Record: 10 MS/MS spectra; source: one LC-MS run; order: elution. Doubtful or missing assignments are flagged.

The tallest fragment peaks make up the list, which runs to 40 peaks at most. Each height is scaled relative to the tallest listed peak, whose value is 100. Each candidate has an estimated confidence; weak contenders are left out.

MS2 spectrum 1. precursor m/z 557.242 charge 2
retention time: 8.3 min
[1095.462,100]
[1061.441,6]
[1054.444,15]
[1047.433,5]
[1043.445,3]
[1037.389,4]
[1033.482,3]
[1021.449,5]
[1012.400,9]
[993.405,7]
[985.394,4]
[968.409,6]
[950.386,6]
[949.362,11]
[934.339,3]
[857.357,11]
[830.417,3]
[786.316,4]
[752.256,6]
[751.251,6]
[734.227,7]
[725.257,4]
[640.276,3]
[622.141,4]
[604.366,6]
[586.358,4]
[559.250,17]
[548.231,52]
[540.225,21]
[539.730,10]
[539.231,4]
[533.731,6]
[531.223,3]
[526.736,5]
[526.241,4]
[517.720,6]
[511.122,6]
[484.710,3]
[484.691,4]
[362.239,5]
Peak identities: y_3 362.239, y_5 604.366, y_6 786.316, y_7 857.357, y_5-H2O 586.358, b_6-H2O 734.227, b_8-H2O 949.362, parent-H2O(2+) 548.231
Best hit: QQAEEISKK plus an iron(III) ion in place of three protons (+52.911 Da), site not determined
Confidence: strong, 90%
Protein: Large ribosomal subunit protein bL12 (rplL, B8GZW2); Protein's organism: Caulobacter vibrioides; Precursor neutral mass: 1112.469 Da

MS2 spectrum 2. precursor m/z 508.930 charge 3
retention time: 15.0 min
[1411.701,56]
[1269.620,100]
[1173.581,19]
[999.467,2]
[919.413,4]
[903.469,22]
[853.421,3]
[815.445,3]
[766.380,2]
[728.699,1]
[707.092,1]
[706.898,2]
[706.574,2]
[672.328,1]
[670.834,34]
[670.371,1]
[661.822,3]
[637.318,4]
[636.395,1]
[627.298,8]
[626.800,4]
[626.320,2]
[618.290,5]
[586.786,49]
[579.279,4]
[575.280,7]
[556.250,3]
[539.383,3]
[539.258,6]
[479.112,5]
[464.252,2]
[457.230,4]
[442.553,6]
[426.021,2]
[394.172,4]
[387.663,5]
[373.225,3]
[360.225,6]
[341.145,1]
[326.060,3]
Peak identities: y_5 575.280, y_8 903.469, y_11(2+) 586.786, y_12 1269.620, y_13(2+) 670.834, y_14 1411.701, y_12-NH3(2+) 626.800, y_13-H2O(2+) 661.822, int. PGDA 341.145
Best hit: IAAPPGDATRPTSDR
Confidence: strong, 90%
Cleavages seen: 6 of 14; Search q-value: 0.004; Protein: Methyltransferase (CCNA_00227, A0A0H3C429); Protein's organism: Caulobacter vibrioides; Precursor neutral mass: 1523.768 Da

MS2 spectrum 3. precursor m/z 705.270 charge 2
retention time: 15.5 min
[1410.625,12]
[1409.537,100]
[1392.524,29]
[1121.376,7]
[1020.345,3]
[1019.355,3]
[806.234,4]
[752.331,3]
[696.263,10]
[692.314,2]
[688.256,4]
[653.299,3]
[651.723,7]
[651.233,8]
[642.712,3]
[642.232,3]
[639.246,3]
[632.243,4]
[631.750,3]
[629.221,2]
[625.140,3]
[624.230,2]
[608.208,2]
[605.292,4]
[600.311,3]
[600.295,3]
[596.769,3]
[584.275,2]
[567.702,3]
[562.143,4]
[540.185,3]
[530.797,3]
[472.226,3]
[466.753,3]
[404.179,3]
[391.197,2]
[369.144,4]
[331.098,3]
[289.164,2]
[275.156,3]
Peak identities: none
Best hit: no reliable match
Precursor neutral mass: 1408.525 Da

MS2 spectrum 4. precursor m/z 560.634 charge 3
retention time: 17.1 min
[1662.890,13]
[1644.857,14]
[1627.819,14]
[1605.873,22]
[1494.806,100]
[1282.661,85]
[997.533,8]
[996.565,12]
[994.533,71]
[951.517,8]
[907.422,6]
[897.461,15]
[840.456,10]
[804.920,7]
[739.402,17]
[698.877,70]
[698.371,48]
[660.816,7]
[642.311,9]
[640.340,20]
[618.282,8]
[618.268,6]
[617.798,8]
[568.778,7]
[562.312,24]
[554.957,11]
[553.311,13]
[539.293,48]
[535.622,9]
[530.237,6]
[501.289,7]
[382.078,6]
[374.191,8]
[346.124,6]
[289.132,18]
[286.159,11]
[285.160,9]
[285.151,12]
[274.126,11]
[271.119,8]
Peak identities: y_4 539.293, y_5 640.340, y_9 994.533, y_11 1282.661, y_12(2+) 698.371, y_13 1494.806, b_3 285.160, y_10-NH3(2+) 553.311, y_13-NH3(2+) 739.402, parent-NH3(3+) 554.957, int. C[Carbamidomethyl]K 289.132, int. VLC[Carbamidomethyl]K 501.289, y_12(2+) isotope 698.877
Best hit: GQVLC[Carbamidomethyl]KPGSITPH[Carbamidomethyl]TK
Confidence: moderate, 65%
Close rivals: GQVLC[Carbamidomethyl]KPGSITPHTK[Carbamidomethyl], very weak, 10%
Precursor neutral mass: 1678.880 Da

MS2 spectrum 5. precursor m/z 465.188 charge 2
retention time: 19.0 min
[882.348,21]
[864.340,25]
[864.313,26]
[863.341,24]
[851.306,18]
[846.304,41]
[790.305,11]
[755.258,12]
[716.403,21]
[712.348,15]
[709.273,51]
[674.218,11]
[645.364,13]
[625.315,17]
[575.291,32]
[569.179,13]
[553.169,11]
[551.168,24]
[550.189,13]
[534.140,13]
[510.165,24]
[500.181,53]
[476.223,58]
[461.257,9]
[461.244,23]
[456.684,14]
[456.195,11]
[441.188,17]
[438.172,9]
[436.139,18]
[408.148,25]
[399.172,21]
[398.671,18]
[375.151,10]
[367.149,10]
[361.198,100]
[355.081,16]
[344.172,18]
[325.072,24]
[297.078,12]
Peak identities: y_2 361.198, y_3 476.223, y_4 575.291, b_3 355.081, b_5 569.179, b_6 755.258, y_2-NH3 344.172, b_4-H2O 436.139, b_5-H2O 551.168
Best hit: DSQVDWR and an aluminium ion in place of three protons (+23.958 Da), position not fixed by the fragments
Confidence: strong, 90%
Protein: TonB-dependent outer membrane receptor ChvT (chvT, A0A0H3CCA6); Protein's organism: Caulobacter vibrioides; Precursor neutral mass: 928.361 Da

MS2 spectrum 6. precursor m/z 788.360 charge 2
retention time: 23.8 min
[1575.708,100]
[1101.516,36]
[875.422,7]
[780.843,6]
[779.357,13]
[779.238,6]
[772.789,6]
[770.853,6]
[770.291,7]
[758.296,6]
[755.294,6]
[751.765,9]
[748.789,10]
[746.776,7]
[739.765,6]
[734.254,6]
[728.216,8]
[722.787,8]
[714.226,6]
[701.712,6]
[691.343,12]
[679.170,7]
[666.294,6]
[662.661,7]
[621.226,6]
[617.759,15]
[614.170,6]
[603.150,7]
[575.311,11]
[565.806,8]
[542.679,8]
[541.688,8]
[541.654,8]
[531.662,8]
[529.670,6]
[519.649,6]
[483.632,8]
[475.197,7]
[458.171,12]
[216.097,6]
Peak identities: y_5 575.311, y_8 875.422, y_10 1101.516, b_5 475.197, b_5-NH3 458.171, parent-H2O(2+) 779.357, parent 1575.708
Best hit: MGATNPENADEGTIR
Confidence: weak, 60%
Precursor neutral mass: 1574.705 Da

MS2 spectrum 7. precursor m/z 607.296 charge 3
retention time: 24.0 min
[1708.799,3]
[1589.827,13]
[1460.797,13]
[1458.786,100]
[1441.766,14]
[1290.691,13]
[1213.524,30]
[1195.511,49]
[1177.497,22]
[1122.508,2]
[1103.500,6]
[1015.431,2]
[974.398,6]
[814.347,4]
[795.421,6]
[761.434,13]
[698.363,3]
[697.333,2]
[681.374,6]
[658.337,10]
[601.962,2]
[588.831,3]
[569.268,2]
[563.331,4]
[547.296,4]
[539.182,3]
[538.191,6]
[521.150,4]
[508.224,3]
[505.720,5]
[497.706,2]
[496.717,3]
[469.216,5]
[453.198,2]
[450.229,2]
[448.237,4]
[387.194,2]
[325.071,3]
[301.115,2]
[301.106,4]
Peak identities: y_4 563.331, y_6 761.434, y_9(2+) 588.831, y_10 1290.691, y_11(2+) 681.374, y_12 1458.786, y_13 1589.827, y_13(2+) 795.421, y_12-NH3 1441.766, int. PANWTK 698.363
Best hit: DDMPANWTKPTKPYR
Confidence: very strong, 99%
Cleavages seen: 7 of 14; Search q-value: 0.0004; Protein: Beta-lactamase, type II (CCNA_02223, A0A0H3C8I8); Protein's organism: Caulobacter vibrioides; Precursor neutral mass: 1818.866 Da

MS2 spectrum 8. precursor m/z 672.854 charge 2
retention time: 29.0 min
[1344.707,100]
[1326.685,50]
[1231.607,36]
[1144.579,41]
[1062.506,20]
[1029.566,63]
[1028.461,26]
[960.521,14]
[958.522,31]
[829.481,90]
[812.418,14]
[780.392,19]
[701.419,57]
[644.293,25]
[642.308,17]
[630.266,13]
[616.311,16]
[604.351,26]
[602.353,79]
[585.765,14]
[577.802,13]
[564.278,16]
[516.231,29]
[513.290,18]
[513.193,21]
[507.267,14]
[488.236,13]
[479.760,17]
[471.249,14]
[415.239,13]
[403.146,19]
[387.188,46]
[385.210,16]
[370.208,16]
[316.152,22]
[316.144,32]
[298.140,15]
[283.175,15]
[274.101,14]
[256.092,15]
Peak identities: y_6 602.353, y_7 701.419, y_8 829.481, y_8(2+) 415.239, y_9 958.522, y_9(2+) 479.760, y_10 1029.566, y_11 1144.579, y_12 1231.607, y_12(2+) 616.311, b_3 316.152, b_4 387.188, b_5 516.231, b_6 644.293, y_9-NH3(2+) 471.249, y_11-NH3(2+) 564.278, b_3-H2O 298.140, a_5 488.236, parent 1344.707, int. VDGL 385.210, int. SDAE 403.146
Best hit: LSDAEQVDGLVAK
Confidence: very strong, 99%
Cleavages seen: 7 of 12; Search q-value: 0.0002; Protein: 3-oxoacyl-[acyl-carrier-protein] reductase (CCNA_01747, A0A0H3C8Q3); Protein's organism: Caulobacter vibrioides; Precursor neutral mass: 1343.693 Da

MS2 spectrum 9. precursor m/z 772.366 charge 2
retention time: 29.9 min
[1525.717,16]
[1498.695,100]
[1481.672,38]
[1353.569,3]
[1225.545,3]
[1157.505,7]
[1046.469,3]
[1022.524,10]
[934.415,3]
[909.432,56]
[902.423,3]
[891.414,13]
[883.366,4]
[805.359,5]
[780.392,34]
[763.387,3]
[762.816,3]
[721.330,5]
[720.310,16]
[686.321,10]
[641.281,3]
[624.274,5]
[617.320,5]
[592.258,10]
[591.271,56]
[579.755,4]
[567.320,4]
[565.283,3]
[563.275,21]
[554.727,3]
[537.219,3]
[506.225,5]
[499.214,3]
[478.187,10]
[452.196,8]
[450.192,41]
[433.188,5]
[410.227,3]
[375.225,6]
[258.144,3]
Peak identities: y_3 375.225, y_5 617.320, y_6 780.392, y_7 909.432, y_8 1022.524, y_11(2+) 686.321, y_2-H2O 258.144, y_7-H2O 891.414, y_9-H2O 1157.505, y_9-NH3(2+) 579.755, int. PVE[Cation:Al]LE 592.258
Best hit: ATPVELEYNQVEK + an aluminium ion in place of three protons (+23.958 Da) (site open)
Confidence: strong, 90%
Protein: Transcription termination/antitermination protein NusG (nusG, A0A0H3CCY8); Protein's organism: Caulobacter vibrioides; Precursor neutral mass: 1542.717 Da

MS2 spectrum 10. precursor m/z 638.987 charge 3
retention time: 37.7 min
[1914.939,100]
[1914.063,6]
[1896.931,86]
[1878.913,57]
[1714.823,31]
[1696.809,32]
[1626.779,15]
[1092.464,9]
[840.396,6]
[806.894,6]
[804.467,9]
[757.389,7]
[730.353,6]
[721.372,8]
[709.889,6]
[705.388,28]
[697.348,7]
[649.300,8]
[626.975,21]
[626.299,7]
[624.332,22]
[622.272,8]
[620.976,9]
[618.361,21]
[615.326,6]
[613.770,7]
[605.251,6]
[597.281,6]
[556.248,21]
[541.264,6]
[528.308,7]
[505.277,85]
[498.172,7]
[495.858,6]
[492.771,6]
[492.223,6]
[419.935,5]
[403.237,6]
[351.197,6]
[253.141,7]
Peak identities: y_3 351.197, y_5 505.277, y_5(2+) 253.141, y_6 618.361, y_7 705.388, y_8 804.467, y_12(2+) 624.332, y_17 1714.823, b_5 498.172, b_11(2+) 556.248, b_13(2+) 649.300, y_12-H2O(2+) 615.326, y_17-H2O 1696.809, parent 1914.939
Best hit: SISDAAVKGEEVSIPGFGK plus an aluminium ion in place of three protons (+23.958 Da), site not determined
Confidence: weak, 40%
Precursor neutral mass: 1913.939 Da

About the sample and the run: The specimen is from Caulobacter vibrioides NA1000. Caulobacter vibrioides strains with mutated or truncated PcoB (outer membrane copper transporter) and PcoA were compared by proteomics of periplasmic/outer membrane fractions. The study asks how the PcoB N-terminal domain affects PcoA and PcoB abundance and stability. Sample details: strain: NA1000; medium: PYE. Digestion: trypsin. These spectra were measured on timsTOF Pro.